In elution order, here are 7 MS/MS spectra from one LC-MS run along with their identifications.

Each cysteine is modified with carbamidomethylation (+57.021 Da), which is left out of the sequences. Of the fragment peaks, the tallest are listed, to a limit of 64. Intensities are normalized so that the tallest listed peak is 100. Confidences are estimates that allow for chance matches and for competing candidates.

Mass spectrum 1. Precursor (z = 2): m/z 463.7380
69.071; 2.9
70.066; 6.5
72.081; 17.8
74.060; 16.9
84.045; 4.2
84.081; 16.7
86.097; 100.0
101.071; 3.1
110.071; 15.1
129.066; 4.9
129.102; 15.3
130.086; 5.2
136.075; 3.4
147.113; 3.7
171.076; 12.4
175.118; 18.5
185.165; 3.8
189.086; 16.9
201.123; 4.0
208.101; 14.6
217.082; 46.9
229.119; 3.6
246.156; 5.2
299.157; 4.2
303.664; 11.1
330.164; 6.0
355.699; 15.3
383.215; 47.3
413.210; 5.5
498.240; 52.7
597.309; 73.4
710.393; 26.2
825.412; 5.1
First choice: TDIVDHAR (confidence 99%)
Formula: C38H63N13O14
Assignments: immonium V at 72.081, a1+ at 74.060, immonium L/I at 86.097, immonium H at 110.071, y1+ at 175.118, a2+ at 189.086, int. DI-CO at 201.123, b2+ at 217.082, int. DI at 229.119, y2+ at 246.156, y5++ at 299.157, b3+ at 330.164, y6++ at 355.699, y3+ at 383.215, y7++ at 413.210, y4+ at 498.240, y5+ at 597.309, y6+ at 710.393, y7+ at 825.412

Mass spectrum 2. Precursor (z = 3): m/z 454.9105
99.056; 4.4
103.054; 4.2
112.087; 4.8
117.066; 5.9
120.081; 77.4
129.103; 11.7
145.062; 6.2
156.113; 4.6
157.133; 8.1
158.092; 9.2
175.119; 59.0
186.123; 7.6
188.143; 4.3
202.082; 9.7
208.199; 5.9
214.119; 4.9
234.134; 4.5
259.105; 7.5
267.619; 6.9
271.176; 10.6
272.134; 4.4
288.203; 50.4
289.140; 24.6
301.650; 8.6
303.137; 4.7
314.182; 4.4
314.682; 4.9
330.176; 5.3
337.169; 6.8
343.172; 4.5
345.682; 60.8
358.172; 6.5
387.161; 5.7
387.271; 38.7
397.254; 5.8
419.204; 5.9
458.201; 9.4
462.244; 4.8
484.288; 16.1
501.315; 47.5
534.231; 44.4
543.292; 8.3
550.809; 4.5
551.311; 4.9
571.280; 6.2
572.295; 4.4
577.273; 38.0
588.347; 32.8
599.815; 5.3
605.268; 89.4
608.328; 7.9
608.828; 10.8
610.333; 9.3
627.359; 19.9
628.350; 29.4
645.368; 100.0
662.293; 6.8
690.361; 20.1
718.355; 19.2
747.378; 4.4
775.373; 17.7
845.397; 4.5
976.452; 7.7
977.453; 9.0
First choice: FDRDALGSNVLR (confidence 99%)
Formula: C58H95N19O19
Assignments: immonium R-NH3 at 112.087, int. GS-CO at 117.066, immonium F at 120.081, int. GS at 145.062, y1-NH3+ at 158.092, y1+ at 175.119, int. NV-CO at 186.123, int. SN at 202.082, int. NV at 214.119, b4-NH3++ at 259.105, b4++ at 267.619, y2-NH3+ at 271.176, int. DR at 272.134, y2+ at 288.203, b5++ at 303.137, y6-H2O++ at 314.182, int. RDA at 343.172, int. GSNV at 358.172, int. DRD at 387.161, y3+ at 387.271, b3+ at 419.204, int. DRDA at 458.201, y4-NH3+ at 484.288, y4+ at 501.315, b4+ at 534.231, y10++ at 550.809, y10++ iso1 at 551.311, a5+ at 577.273, y5+ at 588.347, y11-NH3++ at 599.815, b5+ at 605.268, y11++ at 608.328, y11++ iso1 at 608.828, y6-H2O+ at 627.359, y6+ at 645.368, a6+ at 690.361, b6+ at 718.355, a7+ at 747.378, b7+ at 775.373, b9+ at 976.452, b9+ iso1 at 977.453

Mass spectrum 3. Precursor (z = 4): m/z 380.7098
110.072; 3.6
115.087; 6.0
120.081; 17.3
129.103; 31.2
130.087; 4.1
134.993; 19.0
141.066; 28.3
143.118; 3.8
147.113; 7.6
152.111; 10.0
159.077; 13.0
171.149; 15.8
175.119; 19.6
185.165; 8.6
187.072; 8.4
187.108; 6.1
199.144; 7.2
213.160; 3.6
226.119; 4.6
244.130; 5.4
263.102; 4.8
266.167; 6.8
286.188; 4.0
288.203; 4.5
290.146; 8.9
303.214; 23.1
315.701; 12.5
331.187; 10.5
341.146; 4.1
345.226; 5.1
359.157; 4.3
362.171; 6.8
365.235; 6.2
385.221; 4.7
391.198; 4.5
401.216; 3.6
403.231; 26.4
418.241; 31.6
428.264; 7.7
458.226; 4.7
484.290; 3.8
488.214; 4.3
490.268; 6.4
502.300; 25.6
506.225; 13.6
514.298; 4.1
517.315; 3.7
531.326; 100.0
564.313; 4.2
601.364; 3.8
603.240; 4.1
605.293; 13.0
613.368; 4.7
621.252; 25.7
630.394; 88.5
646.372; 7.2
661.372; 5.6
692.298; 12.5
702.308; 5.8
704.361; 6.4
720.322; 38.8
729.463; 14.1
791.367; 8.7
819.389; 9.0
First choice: ADDKFDVVVLDRK (confidence 99%)
Formula: C67H110N18O22
Assignments: immonium F at 120.081, y1-H2O+ at 129.103, y1-NH3+ at 130.087, y1+ at 147.113, y2++ at 152.111, a2+ at 159.077, int. VV-CO at 171.149, int. VL-CO at 185.165, b2+ at 187.072, int. VV at 199.144, int. VL at 213.160, int. DK at 244.130, int. FD at 263.102, y4++ at 266.167, y2-NH3+ at 286.188, y2+ at 303.214, y5++ at 315.701, int. DDK at 359.157, int. FDV at 362.171, y6++ at 365.235, int. LDR at 385.221, int. DKF at 391.198, y3-NH3+ at 401.216, y3+ at 418.241, int. VLDR at 484.290, int. KFDV at 490.268, int. DDKF at 506.225, y4-NH3+ at 514.298, y4+ at 531.326, y5-NH3+ at 613.368, y5+ at 630.394, y6+ at 729.463

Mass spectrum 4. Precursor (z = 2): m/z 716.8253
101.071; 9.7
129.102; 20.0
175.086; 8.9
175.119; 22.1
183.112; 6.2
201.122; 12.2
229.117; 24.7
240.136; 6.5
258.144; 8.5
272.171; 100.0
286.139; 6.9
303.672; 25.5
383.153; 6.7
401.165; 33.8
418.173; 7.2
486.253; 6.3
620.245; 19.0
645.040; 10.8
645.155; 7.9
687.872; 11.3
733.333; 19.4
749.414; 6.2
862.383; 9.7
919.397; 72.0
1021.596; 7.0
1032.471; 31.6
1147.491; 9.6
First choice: GDLDLGELNDDEK (confidence 99%)
Formula: C58H93N15O27
Assignments: y1-H2O+ at 129.102, int. DL-CO at 201.122, int. DL at 229.117, a3+ at 258.144, b3+ at 286.139, b4-H2O+ at 383.153, b4+ at 401.165, y5+ at 620.245, y6+ at 733.333, y7+ at 862.383, y8+ at 919.397, y9+ at 1032.471, y10+ at 1147.491

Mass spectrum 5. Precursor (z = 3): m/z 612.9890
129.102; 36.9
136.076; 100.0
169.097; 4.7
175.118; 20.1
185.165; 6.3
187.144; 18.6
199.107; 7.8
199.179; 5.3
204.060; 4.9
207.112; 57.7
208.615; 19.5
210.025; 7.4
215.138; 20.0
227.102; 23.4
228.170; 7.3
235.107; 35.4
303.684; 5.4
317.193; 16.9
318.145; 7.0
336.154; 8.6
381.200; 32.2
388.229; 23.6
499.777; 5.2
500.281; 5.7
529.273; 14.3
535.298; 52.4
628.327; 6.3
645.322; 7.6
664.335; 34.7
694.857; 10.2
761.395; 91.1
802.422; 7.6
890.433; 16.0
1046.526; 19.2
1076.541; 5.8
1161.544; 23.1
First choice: YATIVKDGVEPEFAAAR (confidence 99%)
Formula: C83H129N21O26
Assignments: immonium Y at 136.076, y1+ at 175.118, int. TI-CO at 187.144, int. EP-CO at 199.107, a2+ at 207.112, int. TI at 215.138, int. EP at 227.102, int. VK at 228.170, b2+ at 235.107, y3+ at 317.193, b3-H2O+ at 318.145, b3+ at 336.154, y7++ at 381.200, y4+ at 388.229, y5+ at 535.298, y12++ at 645.322, y6+ at 664.335, y13++ at 694.857, y7+ at 761.395, y8+ at 890.433, y10+ at 1046.526, b10+ at 1076.541, y11+ at 1161.544

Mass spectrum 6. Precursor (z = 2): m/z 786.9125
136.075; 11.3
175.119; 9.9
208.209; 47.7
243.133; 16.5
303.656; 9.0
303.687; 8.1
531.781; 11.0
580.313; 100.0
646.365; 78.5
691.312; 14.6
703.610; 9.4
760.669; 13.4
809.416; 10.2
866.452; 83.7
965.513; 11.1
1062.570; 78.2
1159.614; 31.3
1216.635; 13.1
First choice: LENGPPVGYPVQFR (confidence 99%)
Formula: C73H109N19O20
Assignments: immonium Y at 136.075, y1+ at 175.119, b2+ at 243.133, y9++ at 531.781, y10++ at 580.313, y5+ at 646.365, y6+ at 809.416, y7+ at 866.452, y8+ at 965.513, y9+ at 1062.570, y10+ at 1159.614, y11+ at 1216.635

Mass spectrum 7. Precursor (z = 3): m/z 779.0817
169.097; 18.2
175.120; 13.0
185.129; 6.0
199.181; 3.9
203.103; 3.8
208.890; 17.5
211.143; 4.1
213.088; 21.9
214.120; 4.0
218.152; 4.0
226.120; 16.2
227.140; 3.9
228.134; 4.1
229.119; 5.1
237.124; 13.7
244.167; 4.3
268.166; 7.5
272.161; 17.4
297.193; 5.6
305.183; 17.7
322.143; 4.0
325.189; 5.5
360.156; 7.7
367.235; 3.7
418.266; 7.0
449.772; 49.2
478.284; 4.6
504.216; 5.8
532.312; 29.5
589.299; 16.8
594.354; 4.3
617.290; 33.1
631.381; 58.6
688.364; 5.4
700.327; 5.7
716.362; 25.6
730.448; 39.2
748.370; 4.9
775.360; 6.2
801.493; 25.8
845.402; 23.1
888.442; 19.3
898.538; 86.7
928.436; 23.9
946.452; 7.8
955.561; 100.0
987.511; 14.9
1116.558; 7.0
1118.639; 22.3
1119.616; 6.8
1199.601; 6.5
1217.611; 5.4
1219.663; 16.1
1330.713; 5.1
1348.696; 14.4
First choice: TGIPDFSGLVETYGPAVVNISAK (confidence 99%)
Formula: C106H167N25O34
Assignments: int. PA at 169.097, int. IP at 211.143, int. PD at 213.088, int. VN at 214.120, y2+ at 218.152, int. GPA at 226.120, int. NI at 228.134, int. VE at 229.119, a3+ at 244.167, int. GIP at 268.166, b3+ at 272.161, y3+ at 305.183, int. TYG at 322.143, int. GPAV at 325.189, int. PDF at 360.156, int. PAVV at 367.235, y4+ at 418.266, y9++ at 449.772, y10++ at 478.284, y5+ at 532.312, int. PDFSGL at 617.290, y6+ at 631.381, b7-H2O+ at 700.327, y7+ at 730.448, b8+ at 775.360, y8+ at 801.493, b9+ at 888.442, y9+ at 898.538, y10+ at 955.561, b10+ at 987.511, b11+ at 1116.558, y11+ at 1118.639, b12-H2O+ at 1199.601, b12+ at 1217.611, y12+ at 1219.663, y13-H2O+ at 1330.713, y13+ at 1348.696

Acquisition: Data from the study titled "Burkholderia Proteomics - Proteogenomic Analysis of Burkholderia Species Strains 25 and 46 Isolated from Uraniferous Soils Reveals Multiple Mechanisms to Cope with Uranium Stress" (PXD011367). Species sampled: Burkholderia sp. H5.7(2011). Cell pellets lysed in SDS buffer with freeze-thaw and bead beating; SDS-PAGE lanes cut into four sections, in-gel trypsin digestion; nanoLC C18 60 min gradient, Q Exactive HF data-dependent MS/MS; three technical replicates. Sample conditions: strain: SRS-46; genome: SAMN08567954; material: cells; treatment: untreated (no uranium); dose: 0 µM uranium; time: 1 day; medium: 4 M medium with 0.04% yeast extract. Protease for the digest: trypsin.